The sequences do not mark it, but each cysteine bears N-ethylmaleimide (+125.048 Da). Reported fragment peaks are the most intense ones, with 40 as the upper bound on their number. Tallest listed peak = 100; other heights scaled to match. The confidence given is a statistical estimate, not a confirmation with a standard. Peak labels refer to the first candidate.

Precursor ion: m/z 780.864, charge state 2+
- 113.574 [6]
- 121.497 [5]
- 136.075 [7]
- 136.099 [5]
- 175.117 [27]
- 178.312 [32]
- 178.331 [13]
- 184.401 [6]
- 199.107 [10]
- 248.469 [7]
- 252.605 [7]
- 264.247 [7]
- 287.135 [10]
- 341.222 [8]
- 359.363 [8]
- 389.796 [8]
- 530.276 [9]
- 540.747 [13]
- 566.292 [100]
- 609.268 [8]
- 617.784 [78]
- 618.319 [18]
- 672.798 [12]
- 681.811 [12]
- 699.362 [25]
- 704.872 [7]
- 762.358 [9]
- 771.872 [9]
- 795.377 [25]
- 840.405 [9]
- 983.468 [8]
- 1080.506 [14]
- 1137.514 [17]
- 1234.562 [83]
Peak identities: 175.117 y1 +R, 795.377 y9, 1080.506 y12 +PGM, 540.747 y12 2+, 1137.514 y13 +G, 1234.562 y14 +P, 617.784 y14 2+, 681.811 y15 2+ +Q, 199.107 b2 +TP, 609.268 y14-NH3 2+, 672.798 y15-H2O 2+, 771.872 parent-H2O 2+, 287.135 internal-GAGT, 136.075 Y immonium
Top candidate: TPQPGPGMGAGTGYGGR
ID confidence: high, 90%
Mods: none
Elemental formula: C65H101N21O22S
Matched intensity: 52%
Cleavages seen: 6 of 16
Observed mass: 1559.713 Da

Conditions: Organisms in this study: Yarrowia lipolytica and Rhodotorula toruloides. Experimental condition: strain: IFO0880; material: cells; method: label-free data-dependent acquisition, Orbitrap Fusion Lumos. Protease used: trypsin. The method of fragmentation was HCD.